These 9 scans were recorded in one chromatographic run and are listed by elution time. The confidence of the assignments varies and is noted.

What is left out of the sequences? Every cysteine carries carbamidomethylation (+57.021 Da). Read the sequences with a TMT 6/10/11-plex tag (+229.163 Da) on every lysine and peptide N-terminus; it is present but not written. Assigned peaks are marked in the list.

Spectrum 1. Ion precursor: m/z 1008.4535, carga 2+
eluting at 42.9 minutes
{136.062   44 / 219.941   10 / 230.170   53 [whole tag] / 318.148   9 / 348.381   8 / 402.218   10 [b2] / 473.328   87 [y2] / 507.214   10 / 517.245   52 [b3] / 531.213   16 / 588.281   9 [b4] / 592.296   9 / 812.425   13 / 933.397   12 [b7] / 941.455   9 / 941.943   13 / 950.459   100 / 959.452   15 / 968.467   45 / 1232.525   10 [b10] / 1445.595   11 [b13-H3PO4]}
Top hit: GDDASEEGQNGSS(+79.97)PK (moderate, 80%); else GDDASEEGQNGS(+79.97)SPK (very weak, 10%)
These differ only in where the modification sits.
Protein's organism: Mus musculus

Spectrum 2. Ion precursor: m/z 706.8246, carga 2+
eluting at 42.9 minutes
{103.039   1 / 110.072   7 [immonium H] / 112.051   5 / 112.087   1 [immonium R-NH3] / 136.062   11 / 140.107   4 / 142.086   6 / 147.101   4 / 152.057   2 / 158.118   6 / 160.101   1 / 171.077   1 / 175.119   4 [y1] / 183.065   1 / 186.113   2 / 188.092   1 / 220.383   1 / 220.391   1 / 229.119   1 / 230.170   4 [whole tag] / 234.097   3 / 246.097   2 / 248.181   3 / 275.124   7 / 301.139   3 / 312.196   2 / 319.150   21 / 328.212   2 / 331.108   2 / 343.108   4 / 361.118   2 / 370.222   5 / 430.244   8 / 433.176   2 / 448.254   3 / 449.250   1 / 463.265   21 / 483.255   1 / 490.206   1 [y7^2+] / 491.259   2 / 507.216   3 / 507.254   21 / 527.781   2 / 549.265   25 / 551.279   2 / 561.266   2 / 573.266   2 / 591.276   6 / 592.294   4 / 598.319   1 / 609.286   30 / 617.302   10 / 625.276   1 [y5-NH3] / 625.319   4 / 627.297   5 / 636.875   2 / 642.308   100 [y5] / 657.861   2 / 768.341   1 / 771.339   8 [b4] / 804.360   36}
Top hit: M(+15.99)GT(+79.97)RNESHR (weak, 50%); else M(+15.99)GTRNES(+79.97)HR (very weak, 15%)
These differ only in where the modification sits.

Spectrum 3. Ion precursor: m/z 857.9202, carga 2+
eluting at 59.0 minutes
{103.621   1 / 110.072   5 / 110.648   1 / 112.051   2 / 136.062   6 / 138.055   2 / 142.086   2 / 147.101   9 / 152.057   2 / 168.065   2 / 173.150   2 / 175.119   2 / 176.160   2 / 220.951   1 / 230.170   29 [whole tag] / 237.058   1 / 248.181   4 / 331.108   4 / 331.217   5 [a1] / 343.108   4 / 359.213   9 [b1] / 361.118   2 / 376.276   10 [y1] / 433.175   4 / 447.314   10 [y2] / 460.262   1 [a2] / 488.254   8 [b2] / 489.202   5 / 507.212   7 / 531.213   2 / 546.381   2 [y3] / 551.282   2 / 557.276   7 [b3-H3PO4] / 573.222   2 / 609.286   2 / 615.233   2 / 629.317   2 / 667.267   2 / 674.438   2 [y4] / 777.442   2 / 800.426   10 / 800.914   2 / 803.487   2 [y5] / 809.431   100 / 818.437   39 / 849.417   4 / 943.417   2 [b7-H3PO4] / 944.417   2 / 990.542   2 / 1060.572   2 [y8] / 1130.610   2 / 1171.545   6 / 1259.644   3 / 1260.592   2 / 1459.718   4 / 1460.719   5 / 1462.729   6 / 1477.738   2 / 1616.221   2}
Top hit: EES(+79.97)AGEEQVAK (very strong, 99%)
Modifications: phosphorylation on S3; Chemical formula: C63[13C]8H118N15[15N]2O29P; Theoretical neutral mass: 1713.8228 Da; Error: +1.8 ppm; Protein's organism: Mus musculus; Residues the ladder does not order: A4-E6

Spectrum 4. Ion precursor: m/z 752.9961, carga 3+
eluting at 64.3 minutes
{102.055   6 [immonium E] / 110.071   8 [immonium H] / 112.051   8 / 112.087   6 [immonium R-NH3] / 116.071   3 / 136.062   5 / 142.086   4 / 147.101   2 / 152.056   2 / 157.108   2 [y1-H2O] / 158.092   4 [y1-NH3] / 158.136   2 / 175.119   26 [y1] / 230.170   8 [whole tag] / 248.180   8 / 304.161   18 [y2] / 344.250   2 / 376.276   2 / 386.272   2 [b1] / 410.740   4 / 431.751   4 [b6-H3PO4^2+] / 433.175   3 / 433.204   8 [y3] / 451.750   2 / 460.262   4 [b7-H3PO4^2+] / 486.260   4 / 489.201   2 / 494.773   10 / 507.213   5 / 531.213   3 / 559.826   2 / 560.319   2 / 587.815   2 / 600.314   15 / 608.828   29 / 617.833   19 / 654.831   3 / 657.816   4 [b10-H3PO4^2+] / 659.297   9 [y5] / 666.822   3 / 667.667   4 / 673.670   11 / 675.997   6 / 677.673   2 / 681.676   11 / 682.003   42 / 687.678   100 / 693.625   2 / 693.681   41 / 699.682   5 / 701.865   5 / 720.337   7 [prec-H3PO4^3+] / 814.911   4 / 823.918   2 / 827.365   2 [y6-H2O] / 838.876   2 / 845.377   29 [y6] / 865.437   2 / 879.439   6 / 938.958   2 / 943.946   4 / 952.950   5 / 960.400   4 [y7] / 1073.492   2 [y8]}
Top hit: RGHGS(+79.97)RGS(+79.97)LDWPEEER (very strong, 99%)
Modifications: phosphorylation on S5 and phosphorylation on S8; Chemical formula: C85[13C]4H140N29[15N]O35P2; Theoretical neutral mass: 2255.9677 Da; Error: -0.6 ppm; Protein's organism: Mus musculus; Residues the ladder does not order: G2-S8, P12-E13

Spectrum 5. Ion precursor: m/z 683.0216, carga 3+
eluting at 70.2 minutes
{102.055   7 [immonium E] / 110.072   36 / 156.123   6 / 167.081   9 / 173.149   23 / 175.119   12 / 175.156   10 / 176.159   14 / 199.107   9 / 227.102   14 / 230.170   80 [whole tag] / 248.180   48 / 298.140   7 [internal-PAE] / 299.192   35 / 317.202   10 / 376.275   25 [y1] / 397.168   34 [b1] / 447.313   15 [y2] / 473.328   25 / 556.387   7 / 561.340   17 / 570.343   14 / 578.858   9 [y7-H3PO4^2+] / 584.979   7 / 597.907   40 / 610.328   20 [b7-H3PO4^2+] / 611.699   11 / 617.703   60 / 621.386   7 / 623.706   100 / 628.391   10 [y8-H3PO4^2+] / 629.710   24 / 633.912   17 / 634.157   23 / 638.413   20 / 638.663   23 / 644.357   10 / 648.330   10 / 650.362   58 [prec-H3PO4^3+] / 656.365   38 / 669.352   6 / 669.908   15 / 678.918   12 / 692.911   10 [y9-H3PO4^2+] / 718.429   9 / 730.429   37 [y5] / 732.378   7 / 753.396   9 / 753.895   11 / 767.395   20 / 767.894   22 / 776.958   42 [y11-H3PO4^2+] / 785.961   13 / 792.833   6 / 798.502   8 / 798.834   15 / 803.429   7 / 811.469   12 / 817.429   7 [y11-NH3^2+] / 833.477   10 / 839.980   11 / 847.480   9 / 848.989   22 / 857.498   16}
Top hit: S(+79.97)PAEVKS(+79.97)PGEAK (very strong, 99%)
Modifications: phosphorylation on S1 and phosphorylation on S7; Chemical formula: C75[13C]12H148N17[15N]3O31P2; Theoretical neutral mass: 2046.0408 Da; Error: +1.0 ppm; Protein's organism: Mus musculus; Residues the ladder does not order: P2-S7, P8-E10

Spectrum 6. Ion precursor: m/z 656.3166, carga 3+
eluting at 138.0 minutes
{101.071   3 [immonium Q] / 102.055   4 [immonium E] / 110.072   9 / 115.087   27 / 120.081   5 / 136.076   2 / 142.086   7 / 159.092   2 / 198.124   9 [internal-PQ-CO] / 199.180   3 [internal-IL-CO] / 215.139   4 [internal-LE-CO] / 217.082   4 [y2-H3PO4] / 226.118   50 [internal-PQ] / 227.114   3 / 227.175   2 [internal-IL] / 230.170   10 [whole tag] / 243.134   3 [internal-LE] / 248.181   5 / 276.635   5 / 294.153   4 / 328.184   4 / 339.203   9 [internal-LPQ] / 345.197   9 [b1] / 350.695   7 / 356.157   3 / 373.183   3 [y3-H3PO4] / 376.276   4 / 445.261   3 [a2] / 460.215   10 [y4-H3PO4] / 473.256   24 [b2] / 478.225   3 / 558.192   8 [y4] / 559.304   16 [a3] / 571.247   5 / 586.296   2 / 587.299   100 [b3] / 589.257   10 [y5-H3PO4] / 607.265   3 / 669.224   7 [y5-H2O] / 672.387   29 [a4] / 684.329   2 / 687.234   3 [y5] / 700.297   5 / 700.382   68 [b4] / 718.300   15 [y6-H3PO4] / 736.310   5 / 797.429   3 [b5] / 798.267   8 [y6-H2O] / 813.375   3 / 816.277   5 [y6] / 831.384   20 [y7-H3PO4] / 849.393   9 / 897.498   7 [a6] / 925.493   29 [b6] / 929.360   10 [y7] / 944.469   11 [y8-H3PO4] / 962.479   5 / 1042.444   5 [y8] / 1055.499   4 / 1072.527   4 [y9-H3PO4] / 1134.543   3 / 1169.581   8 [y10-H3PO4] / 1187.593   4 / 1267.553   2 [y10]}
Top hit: DQNLPQILEESRS(+79.97)E (strong, 90%); else DQNLPQILEES(+79.97)RSE (very weak, 10%)
These differ only in where the modification sits.
Modifications: phosphorylation on S13; Chemical formula: C76[13C]4H133N21[15N]O33P; Theoretical neutral mass: 1965.9248 Da; Error: +1.6 ppm; Protein's organism: Mus musculus; Residues the ladder does not order: S11-E14

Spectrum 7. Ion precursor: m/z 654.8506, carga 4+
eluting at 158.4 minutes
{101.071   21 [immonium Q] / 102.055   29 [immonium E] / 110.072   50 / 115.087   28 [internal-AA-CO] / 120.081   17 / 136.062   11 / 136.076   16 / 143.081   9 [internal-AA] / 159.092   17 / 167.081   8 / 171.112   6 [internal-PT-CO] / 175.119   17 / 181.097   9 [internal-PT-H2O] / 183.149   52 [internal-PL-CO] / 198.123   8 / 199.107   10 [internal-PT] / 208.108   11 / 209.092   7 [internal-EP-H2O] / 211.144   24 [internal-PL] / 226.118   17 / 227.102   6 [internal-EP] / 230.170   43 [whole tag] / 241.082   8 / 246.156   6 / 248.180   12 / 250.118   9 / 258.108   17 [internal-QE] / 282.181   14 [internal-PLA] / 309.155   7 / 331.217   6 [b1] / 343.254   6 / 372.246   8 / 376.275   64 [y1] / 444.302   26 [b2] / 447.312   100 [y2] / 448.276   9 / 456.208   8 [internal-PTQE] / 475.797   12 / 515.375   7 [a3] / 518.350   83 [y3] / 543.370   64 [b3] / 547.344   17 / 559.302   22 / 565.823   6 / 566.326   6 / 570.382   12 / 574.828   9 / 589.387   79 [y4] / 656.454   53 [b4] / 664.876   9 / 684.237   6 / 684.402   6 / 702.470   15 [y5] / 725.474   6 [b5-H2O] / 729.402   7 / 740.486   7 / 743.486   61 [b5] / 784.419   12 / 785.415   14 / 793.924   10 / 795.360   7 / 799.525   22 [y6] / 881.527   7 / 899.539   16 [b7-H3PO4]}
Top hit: TLVLSSS(+79.97)PTS(+79.97)PTQEPLAAAK (weak, 55%); else TLVLSS(+79.97)SPTS(+79.97)PTQEPLAAAK (very weak, 10%); else TLVLSSS(+79.97)PT(+79.97)SPTQEPLAAAK (very weak, 10%); else TLVLSSS(+79.97)PTSPT(+79.97)QEPLAAAK (very weak, 5%)
These differ only in where the modification sits.
Protein's organism: Mus musculus

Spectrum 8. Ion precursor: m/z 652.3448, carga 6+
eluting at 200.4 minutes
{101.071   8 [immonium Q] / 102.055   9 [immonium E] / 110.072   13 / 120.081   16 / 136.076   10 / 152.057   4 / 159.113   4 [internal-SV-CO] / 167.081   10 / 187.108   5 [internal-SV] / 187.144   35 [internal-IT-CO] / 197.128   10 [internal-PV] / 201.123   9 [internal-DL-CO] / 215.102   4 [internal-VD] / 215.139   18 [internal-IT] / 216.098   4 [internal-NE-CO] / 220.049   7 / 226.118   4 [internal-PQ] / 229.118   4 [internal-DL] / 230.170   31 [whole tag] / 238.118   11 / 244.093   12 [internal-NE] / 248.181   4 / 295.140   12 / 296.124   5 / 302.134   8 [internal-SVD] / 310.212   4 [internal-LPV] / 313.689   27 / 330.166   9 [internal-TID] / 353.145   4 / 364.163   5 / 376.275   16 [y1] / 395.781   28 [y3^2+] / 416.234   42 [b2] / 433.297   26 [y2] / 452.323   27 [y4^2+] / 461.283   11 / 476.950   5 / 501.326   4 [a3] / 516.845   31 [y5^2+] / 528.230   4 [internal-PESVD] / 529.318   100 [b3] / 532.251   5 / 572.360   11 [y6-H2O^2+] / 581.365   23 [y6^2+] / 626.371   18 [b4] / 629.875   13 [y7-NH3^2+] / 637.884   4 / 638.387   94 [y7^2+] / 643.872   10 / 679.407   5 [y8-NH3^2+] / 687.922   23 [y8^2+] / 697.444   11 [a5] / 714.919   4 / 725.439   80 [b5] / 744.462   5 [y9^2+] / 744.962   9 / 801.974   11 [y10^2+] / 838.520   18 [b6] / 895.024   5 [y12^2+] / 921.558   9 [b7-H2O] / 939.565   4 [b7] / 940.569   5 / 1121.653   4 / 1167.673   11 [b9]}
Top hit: ADLPVITIDPAS(+79.97)PQS(+79.97)PESVDLVNEELKGK (strong, 85%)
Modifications: phosphorylation on S12 and phosphorylation on S15; Chemical formula: C158[13C]12H283N36[15N]3O60P2; Theoretical neutral mass: 3908.0081 Da; Error: +4.3 ppm; Protein's organism: Mus musculus; Residues the ladder does not order: A1-D2, I8-D9, P10-E17, S18-V19

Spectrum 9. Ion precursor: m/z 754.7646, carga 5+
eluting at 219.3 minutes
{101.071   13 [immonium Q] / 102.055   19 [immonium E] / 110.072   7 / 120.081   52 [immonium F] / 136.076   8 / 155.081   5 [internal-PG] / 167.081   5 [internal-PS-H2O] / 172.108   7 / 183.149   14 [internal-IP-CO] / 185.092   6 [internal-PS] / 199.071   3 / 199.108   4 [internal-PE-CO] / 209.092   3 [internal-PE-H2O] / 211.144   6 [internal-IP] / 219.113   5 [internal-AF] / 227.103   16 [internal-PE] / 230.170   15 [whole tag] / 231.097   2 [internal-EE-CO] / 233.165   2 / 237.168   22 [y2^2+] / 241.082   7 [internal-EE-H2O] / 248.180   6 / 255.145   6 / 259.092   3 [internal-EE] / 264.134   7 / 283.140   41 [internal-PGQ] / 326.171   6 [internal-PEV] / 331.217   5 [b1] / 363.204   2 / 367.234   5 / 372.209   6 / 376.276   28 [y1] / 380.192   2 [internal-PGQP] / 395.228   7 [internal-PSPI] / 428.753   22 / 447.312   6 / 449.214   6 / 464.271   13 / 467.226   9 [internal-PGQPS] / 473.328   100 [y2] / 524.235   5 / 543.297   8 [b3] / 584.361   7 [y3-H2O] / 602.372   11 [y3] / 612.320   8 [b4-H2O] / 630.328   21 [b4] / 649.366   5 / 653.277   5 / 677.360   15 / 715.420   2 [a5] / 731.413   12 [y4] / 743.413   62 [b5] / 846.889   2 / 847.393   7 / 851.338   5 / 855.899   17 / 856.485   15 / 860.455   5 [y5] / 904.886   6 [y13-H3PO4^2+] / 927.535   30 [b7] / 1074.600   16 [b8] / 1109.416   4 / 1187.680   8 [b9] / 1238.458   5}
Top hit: TPDSLIAFIPGQPSPIPEVS(+79.97)EES(+79.97)EEEEPK (weak, 50%); else TPDSLIAFIPGQPS(+79.97)PIPEVSEES(+79.97)EEEEPK (very weak, 25%); else TPDSLIAFIPGQPS(+79.97)PIPEVS(+79.97)EESEEEEPK (very weak, 25%)
These differ only in where the modification sits.
Protein's organism: Mus musculus

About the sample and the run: Taxon: Mus musculus. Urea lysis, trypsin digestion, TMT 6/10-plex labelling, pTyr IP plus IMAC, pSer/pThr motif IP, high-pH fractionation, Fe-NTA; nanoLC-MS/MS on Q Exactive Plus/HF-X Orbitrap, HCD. Recorded for this sample: method: TMT labelled, phosphopeptide enrichment, LC-MS/MS. Proteolytic enzyme: trypsin. The technique used to fragment the peptides was HCD.